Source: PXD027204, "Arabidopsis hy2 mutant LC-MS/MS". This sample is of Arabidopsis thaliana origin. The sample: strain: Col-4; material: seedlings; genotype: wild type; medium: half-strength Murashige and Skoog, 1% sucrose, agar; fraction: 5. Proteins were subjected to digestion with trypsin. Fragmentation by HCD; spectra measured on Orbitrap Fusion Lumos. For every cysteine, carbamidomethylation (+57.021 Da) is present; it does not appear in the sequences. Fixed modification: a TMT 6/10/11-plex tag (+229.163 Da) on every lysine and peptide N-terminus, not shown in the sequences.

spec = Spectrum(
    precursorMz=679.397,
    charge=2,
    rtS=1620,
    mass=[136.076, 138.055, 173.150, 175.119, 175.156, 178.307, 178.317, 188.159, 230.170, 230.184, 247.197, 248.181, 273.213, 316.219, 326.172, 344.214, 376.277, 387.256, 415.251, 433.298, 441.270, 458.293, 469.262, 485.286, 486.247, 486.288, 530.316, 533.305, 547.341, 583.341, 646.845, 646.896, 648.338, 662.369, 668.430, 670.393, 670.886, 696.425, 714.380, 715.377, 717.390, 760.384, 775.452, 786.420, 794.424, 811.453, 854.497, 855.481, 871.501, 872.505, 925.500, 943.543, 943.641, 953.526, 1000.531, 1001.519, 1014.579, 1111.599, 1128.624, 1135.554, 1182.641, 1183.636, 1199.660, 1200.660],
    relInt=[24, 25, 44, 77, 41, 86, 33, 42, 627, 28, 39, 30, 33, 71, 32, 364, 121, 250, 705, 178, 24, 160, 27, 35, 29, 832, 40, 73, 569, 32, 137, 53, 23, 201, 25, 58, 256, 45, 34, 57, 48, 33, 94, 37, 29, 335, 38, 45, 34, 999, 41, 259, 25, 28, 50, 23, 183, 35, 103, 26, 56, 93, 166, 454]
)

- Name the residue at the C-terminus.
  K, that is, lysine.

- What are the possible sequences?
  NAAPLDNGK
Posterior probability: 99%

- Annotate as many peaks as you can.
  {"whole tag": 230.170, "a1": 316.219, "internal-PLD": 326.172, "b1": 344.214, "y1": 376.277, "a2": 387.256, "b2": 415.251, "y2": 433.298, "a3": 458.293, "b3-NH3": 469.262, "b3": 486.288, "y3-NH3": 530.316, "y3": 547.341, "b4": 583.341, "y4": 662.369, "a5": 668.430, "precursor-H2O++": 670.393, "precursor-NH3++": 670.886, "b5": 696.425, "y5": 775.452, "b6-NH3": 794.424, "b6": 811.453, "y6-H2O": 854.497, "y6-NH3": 855.481, "y6": 872.505, "b7": 925.500, "y7": 943.543, "y8": 1014.579}

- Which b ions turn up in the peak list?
  b1, b2, b3, b4, b5, b6 and b7.

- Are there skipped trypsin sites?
  The peptide contains none.